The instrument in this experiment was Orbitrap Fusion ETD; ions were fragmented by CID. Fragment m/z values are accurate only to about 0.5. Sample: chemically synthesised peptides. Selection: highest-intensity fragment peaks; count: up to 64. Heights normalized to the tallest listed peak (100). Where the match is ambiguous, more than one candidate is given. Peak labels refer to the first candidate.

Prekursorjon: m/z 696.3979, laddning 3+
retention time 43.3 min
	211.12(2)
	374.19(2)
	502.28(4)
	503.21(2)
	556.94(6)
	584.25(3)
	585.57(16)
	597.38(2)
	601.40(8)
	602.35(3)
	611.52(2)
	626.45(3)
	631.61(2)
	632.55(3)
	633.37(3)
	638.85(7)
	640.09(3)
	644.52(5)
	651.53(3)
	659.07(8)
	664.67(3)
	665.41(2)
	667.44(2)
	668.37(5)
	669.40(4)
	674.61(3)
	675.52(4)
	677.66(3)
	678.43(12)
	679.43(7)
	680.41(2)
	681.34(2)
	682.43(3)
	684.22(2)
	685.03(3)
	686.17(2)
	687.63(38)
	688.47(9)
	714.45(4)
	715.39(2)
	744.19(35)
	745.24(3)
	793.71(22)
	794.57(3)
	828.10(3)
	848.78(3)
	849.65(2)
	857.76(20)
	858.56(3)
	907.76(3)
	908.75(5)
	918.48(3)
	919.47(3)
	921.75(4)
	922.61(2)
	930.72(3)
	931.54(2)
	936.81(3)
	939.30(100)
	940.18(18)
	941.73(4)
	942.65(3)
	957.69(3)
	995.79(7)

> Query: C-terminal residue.
Arginine, symbol R.

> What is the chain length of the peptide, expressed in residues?
Number of residues: 19.

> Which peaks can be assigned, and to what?
644.52: y6
556.94: y10++
585.57: y11++
659.07: y12++
687.63: y13++
744.19: y14++
793.71: y15++
857.76: y16++
939.30: y17++
995.79: y18++
211.12: b2
374.19: b3
502.28: b4
601.40: b5
714.45: b6
918.48: b8
678.43: y13-H2O++
602.35: b5 13C
715.39: b6 13C

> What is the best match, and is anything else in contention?
PIYQVLGFGPRSQGVILSR
Certainty: secure
Other candidates: none found

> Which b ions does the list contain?
b2, b3, b4, b5, b6 and b8.

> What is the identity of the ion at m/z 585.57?
m/z 585.57 corresponds to y11++, i.e. the last 11 residues (GPRSQGVILSR), charge 2+.